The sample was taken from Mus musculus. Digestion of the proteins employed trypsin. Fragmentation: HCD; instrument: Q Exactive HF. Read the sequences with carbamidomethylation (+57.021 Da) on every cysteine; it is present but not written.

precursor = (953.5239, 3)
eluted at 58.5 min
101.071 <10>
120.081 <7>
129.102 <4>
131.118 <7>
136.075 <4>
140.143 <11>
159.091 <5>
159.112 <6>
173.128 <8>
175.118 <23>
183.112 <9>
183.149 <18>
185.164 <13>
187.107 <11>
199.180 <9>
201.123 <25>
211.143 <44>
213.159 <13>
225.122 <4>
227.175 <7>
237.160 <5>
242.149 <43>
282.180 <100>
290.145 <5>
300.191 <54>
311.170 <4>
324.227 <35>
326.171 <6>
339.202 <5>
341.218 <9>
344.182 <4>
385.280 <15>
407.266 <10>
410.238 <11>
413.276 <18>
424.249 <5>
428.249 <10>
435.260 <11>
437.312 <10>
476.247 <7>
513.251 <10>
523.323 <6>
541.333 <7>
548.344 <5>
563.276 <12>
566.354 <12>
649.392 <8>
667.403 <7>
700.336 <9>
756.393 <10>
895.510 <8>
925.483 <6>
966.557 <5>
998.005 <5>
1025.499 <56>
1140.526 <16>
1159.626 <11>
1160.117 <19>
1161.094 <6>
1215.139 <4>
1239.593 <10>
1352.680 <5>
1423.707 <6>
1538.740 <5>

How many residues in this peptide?
Residues: 25.

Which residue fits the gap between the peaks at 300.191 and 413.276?
The interval measures 113.085 and matches leucine or isoleucine (L/I), residue mass 113.084.

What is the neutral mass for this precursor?
Neutral mass = 3 × (m/z − 1.00728) = 2857.550 Da.

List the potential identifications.
LSVLQPLILETLDALVDPK[Succinyl]HSSVDR - high, 99%

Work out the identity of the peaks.
101.071: imm(Q) | 159.112: SV-CO internal | 173.128: a2 | 175.118: y1 | 183.112: b2-H2O | 183.149: PL-CO internal | 185.164: VL-CO internal | 187.107: SV internal | 199.180: LI-CO internal | 201.123: b2 | 211.143: PL internal | 213.159: VL internal | 227.175: LI internal | 242.149: LQ internal | 282.180: b3-H2O | 290.145: y2 | 300.191: b3 | 324.227: PLI internal | 326.171: PK[Succinyl] internal | 339.202: LQP internal | 341.218: VLQ internal | 344.182: LET internal | 385.280: a4 | 413.276: b4 | 428.249: SVLQ internal | 437.312: PLIL internal | 476.247: y4 | 513.251: y8^2 | 523.323: b5-H2O | 541.333: b5 | 563.276: y5 | 566.354: PLILE internal | 667.403: PLILET internal | 700.336: y6 | 998.005: y17^2 | 1025.499: y8 | 1140.526: y9 | 1215.139: y21-NH3^2 | 1239.593: y10 | 1352.680: y11 | 1423.707: y12 | 1538.740: y13

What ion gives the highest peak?
Identity of m/z 282.180: b3-H2O - the first 3 residues (LSV), charge 1+ after loss of water.